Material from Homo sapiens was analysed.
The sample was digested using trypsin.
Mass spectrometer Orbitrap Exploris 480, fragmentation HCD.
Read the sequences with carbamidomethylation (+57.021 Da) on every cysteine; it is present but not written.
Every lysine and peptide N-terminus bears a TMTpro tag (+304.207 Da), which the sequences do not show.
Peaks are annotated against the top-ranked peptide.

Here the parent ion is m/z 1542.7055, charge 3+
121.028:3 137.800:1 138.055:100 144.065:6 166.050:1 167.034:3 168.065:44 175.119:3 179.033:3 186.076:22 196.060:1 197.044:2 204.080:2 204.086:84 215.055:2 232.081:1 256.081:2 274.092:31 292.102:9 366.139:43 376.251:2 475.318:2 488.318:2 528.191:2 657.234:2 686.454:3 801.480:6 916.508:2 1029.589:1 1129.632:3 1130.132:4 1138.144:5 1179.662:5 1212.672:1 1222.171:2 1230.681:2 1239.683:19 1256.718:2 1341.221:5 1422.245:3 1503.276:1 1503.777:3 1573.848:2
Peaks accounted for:
mz,ion
175.12,y1
488.32,y4
686.45,y6
801.48,y7
916.51,y8
1029.59,y9
1256.72,y11
1573.85,y14
376.25,b1
475.32,b2
1239.68,y11-NH3
138.06,HexNAc fragment oxonium
144.07,HexNAc fragment oxonium
168.07,HexNAc-2H2O oxonium
186.08,HexNAc-H2O oxonium
204.09,HexNAc oxonium
366.14,HexHexNAc oxonium
528.19,Hex2HexNAc oxonium
1138.14,Y0 2+
1341.22,Y2 2+
1422.25,Y3 2+
1503.28,Y4 2+
1503.78,Y4 2+ isotope
Candidate: AVNITSENLIDDVVSLIR, glycosylated (about 2351 Da of glycan, composition uncertain) (prob. 90%)